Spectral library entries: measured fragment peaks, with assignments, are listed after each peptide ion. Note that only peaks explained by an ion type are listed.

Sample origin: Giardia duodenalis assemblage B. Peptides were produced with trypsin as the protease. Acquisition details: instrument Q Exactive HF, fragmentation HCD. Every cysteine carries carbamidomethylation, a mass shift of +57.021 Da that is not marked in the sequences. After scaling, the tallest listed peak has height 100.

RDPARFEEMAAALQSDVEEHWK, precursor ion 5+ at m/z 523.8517
1140.483 (9) y9-NH3
1029.462 (37) y8
942.424 (15) y7
827.399 (14) y6
729.858 (16) b13^2+
728.330 (26) y5
673.318 (100) b12^2+
671.323 (9) y11^2+
637.799 (96) b11^2+
635.808 (13) y10^2+
602.281 (99) b10^2+
599.294 (16) y4
579.265 (13) y9^2+
570.753 (48) y9-NH3^2+
570.258 (33) y9-H2O^2+
566.764 (64) b9^2+
515.239 (21) y8^2+
501.243 (87) b8^2+
470.251 (11) y3
436.722 (14) b7^2+
414.208 (9) y6^2+
333.192 (20) y2
272.135 (47) b2
242.150 (12) int. LQ
Conf.: very high, 99%

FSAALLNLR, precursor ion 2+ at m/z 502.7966
857.520 (16) y8
770.487 (31) y7
699.450 (21) y6
628.414 (23) y5
515.331 (21) y4
402.245 (9) y3
385.220 (5) y3-NH3
306.145 (6) b3
288.134 (18) b3-H2O
235.107 (13) b2
230.113 (6) int. SAA
227.174 (4) int. LL
217.097 (24) b2-H2O
207.113 (32) a2
199.180 (9) int. LL-CO
175.119 (17) y1
159.076 (4) int. SA
120.081 (91) imm F
86.097 (100) imm L/I
Conf.: very high, 99%